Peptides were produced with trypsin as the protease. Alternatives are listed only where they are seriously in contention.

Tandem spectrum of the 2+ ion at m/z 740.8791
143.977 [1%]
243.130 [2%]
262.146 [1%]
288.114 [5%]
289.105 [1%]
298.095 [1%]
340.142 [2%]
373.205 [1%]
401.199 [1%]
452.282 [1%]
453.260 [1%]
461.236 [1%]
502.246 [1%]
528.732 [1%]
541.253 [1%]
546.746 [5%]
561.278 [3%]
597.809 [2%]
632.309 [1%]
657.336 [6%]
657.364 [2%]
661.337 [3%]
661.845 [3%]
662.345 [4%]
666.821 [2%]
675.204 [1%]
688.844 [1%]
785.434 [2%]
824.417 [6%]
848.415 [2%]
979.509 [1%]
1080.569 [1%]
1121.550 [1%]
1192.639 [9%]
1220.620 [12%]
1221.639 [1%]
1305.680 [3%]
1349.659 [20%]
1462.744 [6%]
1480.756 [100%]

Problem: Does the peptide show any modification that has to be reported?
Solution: Negative.

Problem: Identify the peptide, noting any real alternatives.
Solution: SAELTGHKPAEVEI 0.99

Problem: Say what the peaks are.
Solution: 657.336: y6+ | 785.434: y7+ | 979.509: y9+ | 1080.569: y10+ | 661.845: y12++ | 288.114: b3+ | 401.199: b4+ | 502.246: b5+ | 824.417: b8+ | 461.236: b9++ | 1121.550: b11+ | 561.278: b11++ | 1220.620: b12+ | 1349.659: b13+ | 243.130: y2-H2O+ | 688.844: y13-NH3++ | 541.253: b6-H2O+ | 666.821: b13-NH3++ | 373.205: a4+ | 1480.756: prec+ | 662.345: y12++ isotope